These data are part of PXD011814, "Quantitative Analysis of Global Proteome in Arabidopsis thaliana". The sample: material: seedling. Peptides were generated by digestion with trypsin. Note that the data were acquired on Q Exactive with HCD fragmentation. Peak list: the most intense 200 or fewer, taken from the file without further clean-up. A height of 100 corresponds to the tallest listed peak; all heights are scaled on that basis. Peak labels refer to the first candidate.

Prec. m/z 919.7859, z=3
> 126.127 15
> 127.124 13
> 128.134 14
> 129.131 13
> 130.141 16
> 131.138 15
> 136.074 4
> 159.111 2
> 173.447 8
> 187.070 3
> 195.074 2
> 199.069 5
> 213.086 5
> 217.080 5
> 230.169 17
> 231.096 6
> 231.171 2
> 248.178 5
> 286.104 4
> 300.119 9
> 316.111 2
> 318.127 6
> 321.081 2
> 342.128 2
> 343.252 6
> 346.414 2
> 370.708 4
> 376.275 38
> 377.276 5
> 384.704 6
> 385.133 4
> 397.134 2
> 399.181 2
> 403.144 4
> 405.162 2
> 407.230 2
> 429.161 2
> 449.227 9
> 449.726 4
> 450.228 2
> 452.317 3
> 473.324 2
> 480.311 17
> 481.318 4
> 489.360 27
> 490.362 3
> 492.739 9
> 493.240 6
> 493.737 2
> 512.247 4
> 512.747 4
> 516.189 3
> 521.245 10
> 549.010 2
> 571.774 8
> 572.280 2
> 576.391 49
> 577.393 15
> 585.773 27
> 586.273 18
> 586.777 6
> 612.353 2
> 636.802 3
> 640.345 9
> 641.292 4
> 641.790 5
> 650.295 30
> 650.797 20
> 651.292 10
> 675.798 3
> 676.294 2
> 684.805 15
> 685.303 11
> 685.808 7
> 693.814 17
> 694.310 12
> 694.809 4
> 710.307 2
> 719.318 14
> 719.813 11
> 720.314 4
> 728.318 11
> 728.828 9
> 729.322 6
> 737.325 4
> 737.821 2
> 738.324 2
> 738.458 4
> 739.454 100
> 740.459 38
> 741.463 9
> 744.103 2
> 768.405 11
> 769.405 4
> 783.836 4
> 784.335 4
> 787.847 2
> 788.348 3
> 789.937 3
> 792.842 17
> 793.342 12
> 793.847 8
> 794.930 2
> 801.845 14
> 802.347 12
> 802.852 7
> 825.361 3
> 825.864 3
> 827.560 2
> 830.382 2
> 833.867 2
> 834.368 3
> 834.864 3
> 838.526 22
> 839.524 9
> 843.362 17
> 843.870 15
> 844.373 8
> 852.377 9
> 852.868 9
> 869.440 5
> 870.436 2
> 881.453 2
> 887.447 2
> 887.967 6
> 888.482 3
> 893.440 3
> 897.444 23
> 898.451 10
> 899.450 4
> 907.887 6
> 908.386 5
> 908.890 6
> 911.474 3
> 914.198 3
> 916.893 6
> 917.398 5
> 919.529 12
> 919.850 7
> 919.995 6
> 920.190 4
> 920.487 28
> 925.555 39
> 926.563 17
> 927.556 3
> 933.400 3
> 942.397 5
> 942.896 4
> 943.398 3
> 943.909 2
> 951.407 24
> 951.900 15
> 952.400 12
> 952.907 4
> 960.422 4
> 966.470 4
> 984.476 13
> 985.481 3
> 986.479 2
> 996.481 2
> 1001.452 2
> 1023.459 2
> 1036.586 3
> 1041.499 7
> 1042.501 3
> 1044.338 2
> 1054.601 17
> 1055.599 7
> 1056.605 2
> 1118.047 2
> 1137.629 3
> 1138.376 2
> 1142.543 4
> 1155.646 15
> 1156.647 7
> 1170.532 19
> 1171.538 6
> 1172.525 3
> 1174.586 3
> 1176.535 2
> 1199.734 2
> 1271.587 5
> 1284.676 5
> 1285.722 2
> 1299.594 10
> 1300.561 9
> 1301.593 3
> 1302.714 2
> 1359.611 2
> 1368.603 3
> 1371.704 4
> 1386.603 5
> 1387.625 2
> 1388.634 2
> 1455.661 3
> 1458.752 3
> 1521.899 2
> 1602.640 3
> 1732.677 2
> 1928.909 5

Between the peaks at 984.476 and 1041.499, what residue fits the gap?
gap=57.023; residue=glycine (G); residue mass=57.021

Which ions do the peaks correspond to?
126.13,tag reporter
127.12,tag reporter
128.13,tag reporter
129.13,tag reporter
130.14,tag reporter
131.14,tag reporter
136.07,Y immonium
187.07,int GE
199.07,int ES-H2O
213.09,int ET-H2O
217.08,int ES
230.17,cleaved tag
231.10,int ET
231.17,cleaved tag 13C
300.12,int SET-H2O
316.11,int GEE
318.13,int SET
343.25,b1+
376.28,y1+
377.28,y1+ 13C
384.70,b4++
403.14,int ESGE
405.16,int SSET
449.23,b5++
449.73,b5++ 13C
450.23,b5++ 13C2
452.32,a2+
480.31,b2+
481.32,b2+ 13C
489.36,y2+
490.36,y2+ 13C
492.74,b6++
493.24,b6++ 13C
493.74,b6++ 13C2
512.25,b7-H2O++
512.75,b7-H2O++ 13C
521.25,b7++
576.39,y3+
577.39,y3+ 13C
585.77,b8++
586.27,b8++ 13C
586.78,b8++ 13C2
612.35,a3+
640.35,b3+
641.29,b9-H2O++
641.79,b9-NH3++
650.30,b9++
650.80,b9++ 13C
684.81,b10-H2O++
685.30,b10-H2O++ 13C
685.81,b10-H2O++ 13C2
693.81,b10++
694.31,b10++ 13C
694.81,b10++ 13C2
728.32,b11-H2O++
737.33,b11++
737.82,b11++ 13C
738.32,b11++ 13C2
739.45,y4+
740.46,y4+ 13C
741.46,y4+ 13C2
768.41,b4+
769.41,b4+ 13C
792.84,b12-H2O++
793.34,b12-H2O++ 13C
793.85,b12-H2O++ 13C2
801.85,b12++
802.35,b12++ 13C
802.85,b12++ 13C2
838.53,y5+
839.52,y5+ 13C
843.36,b13-H2O++
843.87,b13-H2O++ 13C
844.37,b13-H2O++ 13C2
852.38,b13++
887.45,y14++
897.44,b5+
898.45,b5+ 13C
899.45,b5+ 13C2
907.89,b14-H2O++
908.39,b14-H2O++ 13C
908.89,b14-H2O++ 13C2
916.89,b14++
917.40,b14++ 13C
925.56,y6+
926.56,y6+ 13C
951.41,b15-H2O++
960.42,b15++
966.47,b6-H2O+
984.48,b6+
985.48,b6+ 13C
986.48,b6+ 13C2
1036.59,y7-H2O+
1041.50,b7+
1042.50,b7+ 13C
1054.60,y7+
1055.60,y7+ 13C
1056.61,y7+ 13C2
1137.63,y8-H2O+
1142.54,a8+
1155.65,y8+
1156.65,y8+ 13C
1170.53,b8+
1171.54,b8+ 13C
1271.59,a9+
1284.68,y9+
1299.59,b9+
1368.60,b10-H2O+
1371.70,y10+
1386.60,b10+
1455.66,b11-H2O+
1458.75,y11+

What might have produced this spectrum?
(+229.16)-LHC(+57.02)QESGEESSETESVYSLK(+229.16), probability 90%